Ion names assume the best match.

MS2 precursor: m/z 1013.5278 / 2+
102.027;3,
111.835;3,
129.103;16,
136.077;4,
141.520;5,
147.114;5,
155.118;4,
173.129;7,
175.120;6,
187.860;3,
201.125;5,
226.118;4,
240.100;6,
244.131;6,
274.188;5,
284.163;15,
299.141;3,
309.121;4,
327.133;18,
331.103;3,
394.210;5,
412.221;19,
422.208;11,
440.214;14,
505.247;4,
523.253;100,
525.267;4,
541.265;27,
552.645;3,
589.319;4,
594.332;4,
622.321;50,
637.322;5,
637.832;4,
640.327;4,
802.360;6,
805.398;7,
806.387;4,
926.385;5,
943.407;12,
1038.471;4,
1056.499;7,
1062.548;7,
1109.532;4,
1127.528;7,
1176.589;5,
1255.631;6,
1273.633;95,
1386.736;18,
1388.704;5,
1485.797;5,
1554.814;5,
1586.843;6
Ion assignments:
y1	147.114
y5	589.319
y7	805.398
y10	1062.548
y11	1176.589
y12	1273.633
y12^2	637.322
y13	1386.736
y14	1485.797
y15	1586.843
b2	240.100
b3	327.133
b4	440.214
b5	541.265
b6	640.327
y1-H2O	129.103
y2-NH3	201.125
y12-H2O	1255.631
b3-H2O	309.121
b4-H2O	422.208
b5-H2O	523.253
b6-H2O	622.321
a3	299.141
a4	412.221
Likeliest peptide: (pyro)-QQSITVIPNSGLSEEEIAK
Confidence: secure, 99%
Formula: C87H144N22O33
Calculated mass: 2025.0266 Da
Error: +7.1 ppm
Share of listed intensity explained: 74%
Organism: Saccharomyces cerevisiae
Residues the ladder does not order: Q1-Q2, S10-L12, S13-E14, E15-A18

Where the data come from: The origin of the sample is Saccharomyces cerevisiae. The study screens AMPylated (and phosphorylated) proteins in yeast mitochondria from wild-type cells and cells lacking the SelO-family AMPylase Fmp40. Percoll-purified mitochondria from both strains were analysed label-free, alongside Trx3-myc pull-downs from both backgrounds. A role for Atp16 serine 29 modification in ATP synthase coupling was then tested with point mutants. Sample conditions: material: mitochondria; genotype: wild type; method: Orbitrap Exploris 480, DDA positive mode. Digestion enzyme: trypsin. Ions fragmented via HCD.